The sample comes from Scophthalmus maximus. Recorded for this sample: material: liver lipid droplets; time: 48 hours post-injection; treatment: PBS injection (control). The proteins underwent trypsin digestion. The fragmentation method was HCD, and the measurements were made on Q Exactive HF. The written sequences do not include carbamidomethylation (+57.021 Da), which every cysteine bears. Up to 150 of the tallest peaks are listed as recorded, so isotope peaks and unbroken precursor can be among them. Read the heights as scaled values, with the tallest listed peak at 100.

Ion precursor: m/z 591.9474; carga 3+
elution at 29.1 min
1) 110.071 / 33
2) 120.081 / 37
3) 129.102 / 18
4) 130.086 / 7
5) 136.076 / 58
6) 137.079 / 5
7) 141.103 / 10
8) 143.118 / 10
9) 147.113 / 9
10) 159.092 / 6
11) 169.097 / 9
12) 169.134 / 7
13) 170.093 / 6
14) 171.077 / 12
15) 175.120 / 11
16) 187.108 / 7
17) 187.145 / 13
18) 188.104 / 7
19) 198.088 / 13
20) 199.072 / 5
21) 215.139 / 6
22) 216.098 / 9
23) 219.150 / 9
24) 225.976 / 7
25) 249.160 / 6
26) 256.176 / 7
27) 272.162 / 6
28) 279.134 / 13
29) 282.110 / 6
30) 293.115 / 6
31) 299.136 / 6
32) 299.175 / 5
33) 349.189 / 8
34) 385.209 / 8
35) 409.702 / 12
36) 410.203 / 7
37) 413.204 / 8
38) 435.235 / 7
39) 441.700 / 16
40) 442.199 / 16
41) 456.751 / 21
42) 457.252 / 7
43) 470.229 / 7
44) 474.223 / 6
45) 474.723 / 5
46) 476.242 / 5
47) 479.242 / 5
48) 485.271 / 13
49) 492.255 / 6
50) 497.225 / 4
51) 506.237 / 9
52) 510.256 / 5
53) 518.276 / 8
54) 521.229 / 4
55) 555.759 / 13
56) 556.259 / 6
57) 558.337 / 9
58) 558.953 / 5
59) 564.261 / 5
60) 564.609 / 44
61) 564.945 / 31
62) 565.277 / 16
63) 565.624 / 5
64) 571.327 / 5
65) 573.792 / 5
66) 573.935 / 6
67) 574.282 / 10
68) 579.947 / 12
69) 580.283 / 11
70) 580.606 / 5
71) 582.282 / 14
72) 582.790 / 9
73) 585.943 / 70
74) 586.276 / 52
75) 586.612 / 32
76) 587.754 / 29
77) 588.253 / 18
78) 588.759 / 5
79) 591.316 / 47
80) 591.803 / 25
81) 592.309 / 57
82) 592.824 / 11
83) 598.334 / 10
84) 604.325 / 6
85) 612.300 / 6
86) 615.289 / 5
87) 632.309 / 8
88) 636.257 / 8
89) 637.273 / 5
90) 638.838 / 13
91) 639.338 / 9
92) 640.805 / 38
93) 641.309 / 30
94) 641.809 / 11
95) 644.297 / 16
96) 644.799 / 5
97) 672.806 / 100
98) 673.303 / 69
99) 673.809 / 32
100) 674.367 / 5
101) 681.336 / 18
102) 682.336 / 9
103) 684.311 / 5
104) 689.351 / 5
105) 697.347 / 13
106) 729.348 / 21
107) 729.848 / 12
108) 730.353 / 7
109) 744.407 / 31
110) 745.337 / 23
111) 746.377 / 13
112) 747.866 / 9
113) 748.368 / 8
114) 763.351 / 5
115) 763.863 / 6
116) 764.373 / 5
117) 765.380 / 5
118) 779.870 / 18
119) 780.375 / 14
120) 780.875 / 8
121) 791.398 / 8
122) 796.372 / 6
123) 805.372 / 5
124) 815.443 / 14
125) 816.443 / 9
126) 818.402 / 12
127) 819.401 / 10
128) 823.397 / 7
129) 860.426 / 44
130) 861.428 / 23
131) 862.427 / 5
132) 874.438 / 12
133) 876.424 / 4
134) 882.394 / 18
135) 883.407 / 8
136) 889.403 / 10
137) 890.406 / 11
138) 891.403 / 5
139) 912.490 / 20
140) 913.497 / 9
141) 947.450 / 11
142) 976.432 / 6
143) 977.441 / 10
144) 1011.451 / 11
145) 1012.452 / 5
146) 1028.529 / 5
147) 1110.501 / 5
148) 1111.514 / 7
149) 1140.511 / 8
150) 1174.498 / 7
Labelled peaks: immonium H = 110.07 | immonium Y = 136.08 | immonium Y 13C = 137.08 | a2 = 188.10 | b2-H2O = 198.09 | b2-NH3 = 199.07 | b2 = 216.10 | int. TLG = 272.16 | y2 = 279.13 | b3-H2O = 299.14 | y6-CH4SO 2+ = 409.70 | y6-CH4SO 2+ 13C = 410.20 | b4-NH3 = 413.20 | y3 = 435.24 | y6 2+ = 441.70 | y6 2+ 13C = 442.20 | b5-NH3 = 470.23 | y4-CH4SO = 518.28 | y4-H2O = 564.26 | parent-H2O 3+ = 585.94 | parent-H2O 3+ 13C = 586.28 | parent-H2O 3+ 13C2 = 586.61 | y8 2+ = 587.75 | y8 2+ 13C = 588.25 | y8 2+ 13C2 = 588.76 | y9-CH4SO 2+ = 612.30 | y10-CH4SO 2+ = 640.81 | y10-CH4SO 2+ 13C = 641.31 | y10-CH4SO 2+ 13C2 = 641.81 | y9 2+ = 644.30 | y9 2+ 13C = 644.80 | y10 2+ = 672.81 | y10 2+ 13C = 673.30 | y10 2+ 13C2 = 673.81 | y5-CH4SO = 681.34 | y5-CH4SO 13C = 682.34 | y11-CH4SO 2+ = 697.35 | y11 2+ = 729.35 | y11 2+ 13C = 729.85 | y11 2+ 13C2 = 730.35 | y5 = 745.34 | b7-NH3 = 746.38 | y12 2+ = 779.87 | y12 2+ 13C = 780.38 | y12 2+ 13C2 = 780.88 | y13 2+ = 823.40 | b8-H2O = 874.44 | y6 = 882.39 | y8-CH4SO = 1110.50 | y8 = 1174.50
Sequences that fit:
* QSTLGLYEHYM(ox)RPY 99%
Calculated monoisotopic mass: 1772.8192 Da | Precursor mass error: +0.7 ppm | Bond coverage: 10 of 13 | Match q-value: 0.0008 | Neutral mass: 1772.820 Da